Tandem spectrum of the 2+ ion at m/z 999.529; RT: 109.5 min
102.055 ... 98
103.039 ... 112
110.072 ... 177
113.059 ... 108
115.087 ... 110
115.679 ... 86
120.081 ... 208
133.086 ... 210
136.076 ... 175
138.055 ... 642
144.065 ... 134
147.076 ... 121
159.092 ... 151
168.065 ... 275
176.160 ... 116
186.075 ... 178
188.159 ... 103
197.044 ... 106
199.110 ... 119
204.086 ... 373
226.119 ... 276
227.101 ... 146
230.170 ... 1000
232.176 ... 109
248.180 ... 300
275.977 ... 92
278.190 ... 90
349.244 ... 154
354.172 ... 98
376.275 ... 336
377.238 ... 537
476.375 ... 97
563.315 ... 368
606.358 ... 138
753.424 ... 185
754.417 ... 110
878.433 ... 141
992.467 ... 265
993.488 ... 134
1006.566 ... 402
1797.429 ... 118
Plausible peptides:
* (tmt)-FWWENPGVFTEK(tmt) (prob. 0.99)
Intensity explained: 46%; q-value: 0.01; Precursor neutral mass: 1997.043 Da; Residues the ladder does not order: W3-E4, P6-V8, T10-E11
Annotated peaks: 230.170 = whole tag, 377.238 = b1, 1006.566 = y7, 563.315 = b2, 376.275 = y1, 992.467 = b5, 120.081 = immonium F, 753.424 = y4, 349.244 = a1, 159.092 = immonium W, 878.433 = b4, 606.358 = y3, 102.055 = immonium E

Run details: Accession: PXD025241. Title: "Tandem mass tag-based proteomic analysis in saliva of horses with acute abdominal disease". The material is from Equus caballus. Recorded for this sample: material: saliva; mixed conditions: acute abdominal disease and healthy horses with pooled internal standard. The proteins were cleaved with trypsin. Data were collected on Q Exactive Plus.